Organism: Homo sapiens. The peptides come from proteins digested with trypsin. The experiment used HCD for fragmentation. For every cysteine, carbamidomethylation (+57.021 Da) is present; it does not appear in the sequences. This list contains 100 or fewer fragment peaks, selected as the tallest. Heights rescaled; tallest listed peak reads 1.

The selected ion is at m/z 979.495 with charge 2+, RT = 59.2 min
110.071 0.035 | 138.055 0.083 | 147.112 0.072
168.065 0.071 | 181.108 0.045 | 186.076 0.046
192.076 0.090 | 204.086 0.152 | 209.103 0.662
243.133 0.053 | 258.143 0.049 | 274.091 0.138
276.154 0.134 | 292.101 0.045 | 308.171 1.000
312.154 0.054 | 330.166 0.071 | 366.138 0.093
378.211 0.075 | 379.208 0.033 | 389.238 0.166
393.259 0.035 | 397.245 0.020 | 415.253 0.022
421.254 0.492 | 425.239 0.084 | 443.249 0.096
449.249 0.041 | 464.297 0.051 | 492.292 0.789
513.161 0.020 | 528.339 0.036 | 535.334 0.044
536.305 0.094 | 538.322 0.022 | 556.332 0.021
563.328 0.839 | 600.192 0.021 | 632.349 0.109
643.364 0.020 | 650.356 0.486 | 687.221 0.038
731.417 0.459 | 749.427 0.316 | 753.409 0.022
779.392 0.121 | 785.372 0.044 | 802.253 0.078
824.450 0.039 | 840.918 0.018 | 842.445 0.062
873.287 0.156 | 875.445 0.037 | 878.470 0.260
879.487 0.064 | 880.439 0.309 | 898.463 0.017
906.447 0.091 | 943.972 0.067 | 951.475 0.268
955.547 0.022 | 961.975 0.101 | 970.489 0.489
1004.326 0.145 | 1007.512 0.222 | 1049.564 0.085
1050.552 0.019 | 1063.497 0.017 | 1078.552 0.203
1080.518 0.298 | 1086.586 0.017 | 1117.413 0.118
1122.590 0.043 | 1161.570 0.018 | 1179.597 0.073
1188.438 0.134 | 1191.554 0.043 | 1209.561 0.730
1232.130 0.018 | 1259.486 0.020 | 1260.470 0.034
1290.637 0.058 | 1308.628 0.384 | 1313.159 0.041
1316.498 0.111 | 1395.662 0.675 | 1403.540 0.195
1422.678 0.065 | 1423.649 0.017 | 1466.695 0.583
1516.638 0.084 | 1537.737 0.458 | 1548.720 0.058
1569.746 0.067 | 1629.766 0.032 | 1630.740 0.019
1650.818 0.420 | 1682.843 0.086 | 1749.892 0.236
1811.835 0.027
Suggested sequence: AHVLAASVEQ[+0.9840]ATENFLEK 0.99
Modifications: deamidation on Q10
Elemental formula: C86H136N22O30
Calculated mass: 1956.9793 Da
Taxon: Homo sapiens
Residues whose order the peaks leave open: none
Annotated peaks:
110.071 → Imm-H
147.112 → y1
181.108 → a2
209.103 → b2
243.133 → LE internal
258.143 → y2-H2O
276.154 → y2
308.171 → b3
389.238 → y3
393.259 → a4
421.254 → b4
464.297 → a5
492.292 → b5
535.334 → a6
536.305 → y4
563.328 → b6
632.349 → b7-H2O
650.356 → b7
731.417 → b8-H2O
749.427 → b8
779.392 → y6
785.372 → b15^2
875.445 → y16^2
878.470 → b9
880.439 → y7
906.447 → b17^2
943.972 → y17^2
951.475 → y8
970.489 → precursor-H2O^2
1007.512 → b10
1050.552 → a11
1063.497 → y9-NH3
1078.552 → b11
1080.518 → y9
1179.597 → b12
1191.554 → y10-H2O
1209.561 → y10
1290.637 → b13-H2O
1308.628 → b13
1395.662 → y12
1422.678 → b14
1466.695 → y13
1537.737 → y14
1569.746 → b15
1650.818 → y15
1682.843 → b16
1749.892 → y16